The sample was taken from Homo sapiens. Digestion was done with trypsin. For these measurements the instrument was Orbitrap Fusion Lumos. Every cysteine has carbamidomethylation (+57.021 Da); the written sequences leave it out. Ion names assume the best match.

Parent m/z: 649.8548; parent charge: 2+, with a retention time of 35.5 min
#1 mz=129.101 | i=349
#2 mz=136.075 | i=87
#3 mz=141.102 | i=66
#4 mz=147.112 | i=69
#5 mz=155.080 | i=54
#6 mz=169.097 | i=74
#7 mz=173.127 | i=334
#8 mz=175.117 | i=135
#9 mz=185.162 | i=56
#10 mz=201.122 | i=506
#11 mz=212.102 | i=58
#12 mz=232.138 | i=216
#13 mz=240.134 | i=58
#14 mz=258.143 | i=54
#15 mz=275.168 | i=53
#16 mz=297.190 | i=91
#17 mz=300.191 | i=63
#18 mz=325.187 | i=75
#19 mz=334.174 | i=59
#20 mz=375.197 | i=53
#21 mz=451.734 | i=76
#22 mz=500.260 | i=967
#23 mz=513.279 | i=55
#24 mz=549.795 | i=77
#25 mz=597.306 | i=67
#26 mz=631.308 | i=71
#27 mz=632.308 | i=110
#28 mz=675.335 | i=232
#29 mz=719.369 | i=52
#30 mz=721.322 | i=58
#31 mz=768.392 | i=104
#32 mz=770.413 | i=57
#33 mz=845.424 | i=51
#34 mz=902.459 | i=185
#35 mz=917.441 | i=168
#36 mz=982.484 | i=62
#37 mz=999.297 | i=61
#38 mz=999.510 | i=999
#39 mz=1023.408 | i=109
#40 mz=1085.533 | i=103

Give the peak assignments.
175.117: y1 +R | 232.138: y2 +G | 675.335: y6 | 902.459: y9 +GGI | 451.734: y9++ | 999.510: y10 +P | 500.260: y10++ | 549.795: y11++ +V | 201.122: b2 +SL | 300.191: b3 +V | 770.413: y7-H2O | 982.484: y10-NH3 | 173.127: a2 | 155.080: int PG | 212.102: int PGG | 240.134: int EK-H2O | 258.143: int EK | 325.187: int PGGI

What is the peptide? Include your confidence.
SLVPGGIAEKDGR
How sure: very high

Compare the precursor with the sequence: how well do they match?
The deviation from the calculated m/z of 649.8568 is -3.1 ppm.